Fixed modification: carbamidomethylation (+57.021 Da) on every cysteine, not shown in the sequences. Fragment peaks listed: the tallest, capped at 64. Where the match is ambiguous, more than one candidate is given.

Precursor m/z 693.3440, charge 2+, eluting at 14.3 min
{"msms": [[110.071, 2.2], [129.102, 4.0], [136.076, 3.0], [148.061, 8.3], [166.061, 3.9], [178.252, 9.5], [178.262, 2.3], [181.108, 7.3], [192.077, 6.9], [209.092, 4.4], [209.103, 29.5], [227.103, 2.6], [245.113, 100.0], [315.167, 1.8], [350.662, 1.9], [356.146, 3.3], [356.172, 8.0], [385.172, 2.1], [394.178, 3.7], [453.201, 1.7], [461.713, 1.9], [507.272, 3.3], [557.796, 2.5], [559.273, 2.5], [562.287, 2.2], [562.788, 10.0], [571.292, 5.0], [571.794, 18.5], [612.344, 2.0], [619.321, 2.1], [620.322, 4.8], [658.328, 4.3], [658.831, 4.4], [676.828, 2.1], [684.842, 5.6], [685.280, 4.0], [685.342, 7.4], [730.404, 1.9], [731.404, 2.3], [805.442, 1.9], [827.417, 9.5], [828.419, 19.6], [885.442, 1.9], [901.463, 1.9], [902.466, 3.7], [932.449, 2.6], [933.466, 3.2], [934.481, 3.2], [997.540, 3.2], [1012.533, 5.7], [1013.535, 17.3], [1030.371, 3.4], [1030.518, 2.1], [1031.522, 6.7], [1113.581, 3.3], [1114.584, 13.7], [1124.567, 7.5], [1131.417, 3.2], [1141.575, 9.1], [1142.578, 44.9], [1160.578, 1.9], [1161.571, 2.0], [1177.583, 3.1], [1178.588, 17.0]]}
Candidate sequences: {"AHFVRTN[Deamidated]GKEPE": 0.95}
Modifications: deamidation on N7
Chemical formula: C60H92N18O20
Calculated monoisotopic mass: 1384.6735 Da
Mass error: -0.1 ppm
Explained intensity: 42%
Bonds covered: 6 of 11
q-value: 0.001
Order taken from the database: A1-H2, V4-N7, G8-K9
Annotated peaks: 245.11 [y2], 209.10 [b2], 827.42 [b7], 1141.58 [b10], 148.06 [y1], 356.17 [b3], 181.11 [a2], 1012.53 [b9], 571.29 [b10++], 1113.58 [a10], 356.15 [y3-H2O], 1177.58 [y10], 227.10 [y2-H2O], 559.27 [y5], 110.07 [imm H], 562.29 [b10-H2O++], 1030.52 [y9], 315.17 [internal GKE]

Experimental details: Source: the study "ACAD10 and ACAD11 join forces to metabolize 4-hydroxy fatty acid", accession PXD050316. The sample derives from Homo sapiens. Sample details: material: cell lysate affinity pull-down; extract: anti-HA pull-down. Peptides were generated by digestion with Glu-C. Instrument used: Orbitrap Fusion Lumos. Fragmentation used: HCD.